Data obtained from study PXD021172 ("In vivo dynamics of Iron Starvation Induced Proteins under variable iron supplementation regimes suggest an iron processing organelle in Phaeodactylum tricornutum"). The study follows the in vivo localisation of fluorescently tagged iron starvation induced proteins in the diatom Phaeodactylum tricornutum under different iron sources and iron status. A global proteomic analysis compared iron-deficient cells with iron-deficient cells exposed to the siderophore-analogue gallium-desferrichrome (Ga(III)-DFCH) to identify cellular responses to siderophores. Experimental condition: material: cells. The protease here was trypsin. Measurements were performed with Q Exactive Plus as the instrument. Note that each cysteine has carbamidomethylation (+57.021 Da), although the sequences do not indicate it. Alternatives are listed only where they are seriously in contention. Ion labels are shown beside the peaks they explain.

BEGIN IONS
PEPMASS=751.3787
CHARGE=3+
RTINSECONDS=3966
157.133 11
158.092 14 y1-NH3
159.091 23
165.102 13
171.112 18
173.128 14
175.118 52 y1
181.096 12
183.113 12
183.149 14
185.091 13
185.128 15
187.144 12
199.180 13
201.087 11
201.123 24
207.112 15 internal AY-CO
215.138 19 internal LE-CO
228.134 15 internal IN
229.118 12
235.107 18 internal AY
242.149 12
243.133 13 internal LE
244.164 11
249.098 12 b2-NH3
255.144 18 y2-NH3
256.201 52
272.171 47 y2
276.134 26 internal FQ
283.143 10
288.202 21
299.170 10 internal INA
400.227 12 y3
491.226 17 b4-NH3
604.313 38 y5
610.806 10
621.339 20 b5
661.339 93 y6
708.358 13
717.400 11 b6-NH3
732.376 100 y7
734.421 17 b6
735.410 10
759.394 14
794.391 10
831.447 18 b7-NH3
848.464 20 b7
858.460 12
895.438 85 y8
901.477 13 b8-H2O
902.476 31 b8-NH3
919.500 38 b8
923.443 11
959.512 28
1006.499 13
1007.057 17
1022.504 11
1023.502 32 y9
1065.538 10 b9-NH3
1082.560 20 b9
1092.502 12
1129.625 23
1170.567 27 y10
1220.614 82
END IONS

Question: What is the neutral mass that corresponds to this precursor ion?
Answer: 2251.114 Da, calculated as (m/z − 1.00728) × 3.

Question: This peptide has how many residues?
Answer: Residue count: 19.

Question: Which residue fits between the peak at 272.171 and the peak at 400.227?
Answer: A residue mass of 128.059, that of glutamine (Q), matches the observed gap of 128.056.

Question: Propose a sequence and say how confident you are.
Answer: QHLELINAYFQYAGGFQPR (0.99)

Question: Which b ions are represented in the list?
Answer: b5, b6, b7, b8 and b9.

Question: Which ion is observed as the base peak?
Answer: What appears at m/z 732.376 is y7, namely the last 7 residues (AGGFQPR), charge 1+.

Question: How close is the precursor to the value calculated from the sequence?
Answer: m/z (calc) = 751.3798; error = -1.4 ppm.

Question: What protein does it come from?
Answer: Methyltransferase type 11 domain-containing protein (PHATRDRAFT_14191, B7G4C3), residues 181 to 199.